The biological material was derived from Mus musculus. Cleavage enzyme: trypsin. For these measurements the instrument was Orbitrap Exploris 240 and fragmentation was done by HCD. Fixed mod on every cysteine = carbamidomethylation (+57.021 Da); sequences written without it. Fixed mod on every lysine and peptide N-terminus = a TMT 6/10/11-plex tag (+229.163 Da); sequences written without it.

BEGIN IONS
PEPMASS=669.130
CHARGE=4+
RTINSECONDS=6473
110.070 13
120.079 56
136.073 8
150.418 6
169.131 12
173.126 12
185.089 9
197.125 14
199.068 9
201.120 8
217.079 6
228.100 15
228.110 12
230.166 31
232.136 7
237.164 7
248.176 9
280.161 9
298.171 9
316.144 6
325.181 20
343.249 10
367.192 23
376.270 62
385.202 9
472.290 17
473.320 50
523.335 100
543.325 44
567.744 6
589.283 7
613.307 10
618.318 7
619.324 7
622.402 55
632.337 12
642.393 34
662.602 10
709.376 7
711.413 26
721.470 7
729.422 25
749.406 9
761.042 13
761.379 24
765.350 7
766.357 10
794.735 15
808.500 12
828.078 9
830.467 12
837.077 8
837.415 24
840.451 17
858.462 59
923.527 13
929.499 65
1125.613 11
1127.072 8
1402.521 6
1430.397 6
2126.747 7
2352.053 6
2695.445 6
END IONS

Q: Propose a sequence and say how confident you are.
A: LEAVSEAPVQPSLSIDSVVFK
Posterior probability: 0.90

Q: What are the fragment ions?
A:
m/z 523.335: y2
m/z 929.499: b7
m/z 376.270: y1
m/z 858.462: b6
m/z 120.079: immonium F
m/z 622.402: y3
m/z 543.325: b3
m/z 642.393: b4
m/z 230.166: tag ion
m/z 711.413: b5-H2O
m/z 729.422: b5
m/z 325.181: int PVQ
m/z 472.290: b2
m/z 840.451: b6-H2O
m/z 197.125: int PV
m/z 923.527: y6
m/z 169.131: int PV-CO
m/z 808.500: y5
m/z 830.467: a6
m/z 173.126: int SL-CO
m/z 1125.613: b9
m/z 613.307: int PSLSID
m/z 343.249: b1
m/z 280.161: int PSL-H2O
m/z 298.171: int PSL
m/z 385.202: int PSLS
m/z 185.089: int PS
m/z 199.068: int SE-H2O
m/z 201.120: int SL
m/z 721.470: y4
m/z 217.079: int SE
m/z 316.144: int VSE

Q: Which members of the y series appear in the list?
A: y1, y2, y3, y4, y5 and y6.

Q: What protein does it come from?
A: A kinase anchor protein 9 (Akap9, E9QQ10), residues 1316 to 1336.